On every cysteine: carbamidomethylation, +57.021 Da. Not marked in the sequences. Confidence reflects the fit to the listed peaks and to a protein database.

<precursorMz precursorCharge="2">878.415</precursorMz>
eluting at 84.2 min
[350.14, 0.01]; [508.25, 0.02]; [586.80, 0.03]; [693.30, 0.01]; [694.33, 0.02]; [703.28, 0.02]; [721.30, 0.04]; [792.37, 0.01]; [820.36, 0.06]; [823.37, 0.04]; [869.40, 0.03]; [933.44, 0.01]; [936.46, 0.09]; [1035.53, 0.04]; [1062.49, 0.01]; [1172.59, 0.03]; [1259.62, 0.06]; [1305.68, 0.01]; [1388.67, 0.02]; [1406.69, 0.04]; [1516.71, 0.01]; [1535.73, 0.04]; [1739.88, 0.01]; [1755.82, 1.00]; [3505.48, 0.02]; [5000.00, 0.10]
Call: GYEFSHVLEWFADR
Certainty: 99%
PTMs: none; Calculated monoisotopic mass: 1754.8053 Da; Intensity explained: 91%; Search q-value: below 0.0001; Neutral mass: 1754.815 Da
Fragment matches: 1755.82 [precursor], 936.46 [y7], 820.36 [b7], 1259.62 [y10], 721.30 [b6], 1035.53 [y8], 1535.73 [y12], 1406.69 [y11], 823.37 [y6], 586.80 [y9^2], 1172.59 [y9], 869.40 [precursor-H2O^2], 694.33 [y5], 1388.67 [y11-H2O], 703.28 [b6-H2O], 508.25 [y4], 693.30 [a6], 792.37 [a7], 1062.49 [b9], 350.14 [b3], 933.44 [b8]

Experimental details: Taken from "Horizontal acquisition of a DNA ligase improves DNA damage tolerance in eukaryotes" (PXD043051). This sample is of Adineta vaga origin. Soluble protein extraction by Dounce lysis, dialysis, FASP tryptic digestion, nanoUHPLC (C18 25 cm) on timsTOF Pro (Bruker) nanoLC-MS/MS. Proteins were digested with trypsin. Instrument = timsTOF Pro.